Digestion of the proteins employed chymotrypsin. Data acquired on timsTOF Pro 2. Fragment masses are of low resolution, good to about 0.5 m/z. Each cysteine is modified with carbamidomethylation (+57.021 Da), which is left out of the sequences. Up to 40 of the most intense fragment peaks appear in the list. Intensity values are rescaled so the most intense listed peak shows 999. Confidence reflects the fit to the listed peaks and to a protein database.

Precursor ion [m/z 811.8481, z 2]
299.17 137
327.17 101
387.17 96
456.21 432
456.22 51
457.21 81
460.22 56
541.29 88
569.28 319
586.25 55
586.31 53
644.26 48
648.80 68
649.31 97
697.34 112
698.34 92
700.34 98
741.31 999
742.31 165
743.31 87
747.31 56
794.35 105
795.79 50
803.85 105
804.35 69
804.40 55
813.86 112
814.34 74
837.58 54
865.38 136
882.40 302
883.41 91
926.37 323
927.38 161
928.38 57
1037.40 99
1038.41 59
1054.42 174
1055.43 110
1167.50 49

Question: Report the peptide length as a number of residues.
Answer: It contains 13 residues.

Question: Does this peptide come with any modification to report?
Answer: None.

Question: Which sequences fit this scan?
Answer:
* YYEIQNAPEQACH, firm

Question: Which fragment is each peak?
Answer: 387.17 is y(3) | 644.26 is y(5) | 741.31 is y(6) | 926.37 is y(8) | 1054.42 is y(9) | 1167.50 is y(10) | 648.80 is y(11)²⁺ | 327.17 is b(2) | 456.21 is b(3) | 569.28 is b(4) | 697.34 is b(5) | 882.40 is b(7) | 1037.40 is y(9)-NH3 | 865.38 is b(7)-NH3 | 299.17 is a(2) | 541.29 is a(4) | 794.35 is b(6)-NH3 or y(7)-H2O | 742.31 is y(6)+i | 883.41 is b(7)+i | 927.38 is y(8)+i | 1038.41 is y(9)-NH3+i | 1055.43 is y(9)+i

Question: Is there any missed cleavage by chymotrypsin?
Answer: 2 missed, following Y1 and Y2.

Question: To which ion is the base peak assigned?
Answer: The peak at m/z 741.31 belongs to y(6), i.e. the last 6 residues (PEQACH), charge 1+.

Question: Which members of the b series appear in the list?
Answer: b2, b3, b4, b5 and b7.

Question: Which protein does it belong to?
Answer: 14-3-3 protein gamma (YWHAG, P61981), residues 183 to 195.